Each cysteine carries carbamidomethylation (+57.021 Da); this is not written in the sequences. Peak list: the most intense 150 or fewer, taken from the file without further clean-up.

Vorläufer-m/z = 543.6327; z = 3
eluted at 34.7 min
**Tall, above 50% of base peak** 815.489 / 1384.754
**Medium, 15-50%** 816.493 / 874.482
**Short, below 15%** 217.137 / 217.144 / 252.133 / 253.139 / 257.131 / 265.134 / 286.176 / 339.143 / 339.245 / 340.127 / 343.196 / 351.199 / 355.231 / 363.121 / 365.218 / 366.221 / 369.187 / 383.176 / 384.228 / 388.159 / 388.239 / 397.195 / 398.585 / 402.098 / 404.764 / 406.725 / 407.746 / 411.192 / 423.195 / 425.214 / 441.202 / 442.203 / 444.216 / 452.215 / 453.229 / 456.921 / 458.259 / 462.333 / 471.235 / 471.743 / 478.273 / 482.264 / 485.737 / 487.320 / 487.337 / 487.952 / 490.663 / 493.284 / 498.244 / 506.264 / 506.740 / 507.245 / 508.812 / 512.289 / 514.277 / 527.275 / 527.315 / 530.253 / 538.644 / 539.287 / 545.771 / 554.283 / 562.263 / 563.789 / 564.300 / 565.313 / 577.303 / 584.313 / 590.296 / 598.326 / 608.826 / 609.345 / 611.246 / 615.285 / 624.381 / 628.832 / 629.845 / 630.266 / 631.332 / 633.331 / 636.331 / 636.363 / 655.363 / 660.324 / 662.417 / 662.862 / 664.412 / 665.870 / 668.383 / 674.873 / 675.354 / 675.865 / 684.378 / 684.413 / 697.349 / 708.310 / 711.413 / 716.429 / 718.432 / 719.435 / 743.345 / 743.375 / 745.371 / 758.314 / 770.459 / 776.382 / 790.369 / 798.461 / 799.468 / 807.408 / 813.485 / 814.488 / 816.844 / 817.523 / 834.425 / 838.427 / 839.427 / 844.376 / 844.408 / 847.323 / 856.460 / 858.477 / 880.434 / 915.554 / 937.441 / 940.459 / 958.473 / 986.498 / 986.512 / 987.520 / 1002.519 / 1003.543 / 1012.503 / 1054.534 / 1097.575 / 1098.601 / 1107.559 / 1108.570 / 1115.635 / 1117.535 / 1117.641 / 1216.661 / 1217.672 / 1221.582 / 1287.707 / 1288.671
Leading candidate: LMPATLQYSHNILK
Estimated probability: 0.99
Not ruled out: none in contention
Mods: none; Calculated monoisotopic mass: 1627.8756 Da; Share of listed intensity explained: 30%; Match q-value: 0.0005; Source protein: Methionine adenosyltransferase (metK, A0A0H3C5U2); Position in protein: 149-162; Organism: Caulobacter vibrioides
Fragment ions: 487.320 y4, 624.381 y5, 711.413 y6, 874.482 y7, 1002.519 y8, 1115.635 y9, 1216.661 y10, 608.826 y10++, 1287.707 y11, 1384.754 y12, 514.277 b5, 856.460 y7-H2O, 1098.601 y9-NH3, 684.378 y12-NH3++, 609.345 b6-H2O, 217.137 a2, 286.176 internal ATL, 343.196 internal TLQ, 388.159 internal YSH, 478.273 internal HNIL, 1217.672 y10 isotope

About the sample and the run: The biological source of the sample is Caulobacter vibrioides NA1000. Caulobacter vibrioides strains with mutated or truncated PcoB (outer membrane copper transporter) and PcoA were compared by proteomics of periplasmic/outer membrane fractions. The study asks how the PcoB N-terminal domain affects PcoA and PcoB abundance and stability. Recorded for this sample: strain: NA1000; medium: PYE. For digestion, trypsin was used. Acquisition instrument: timsTOF Pro.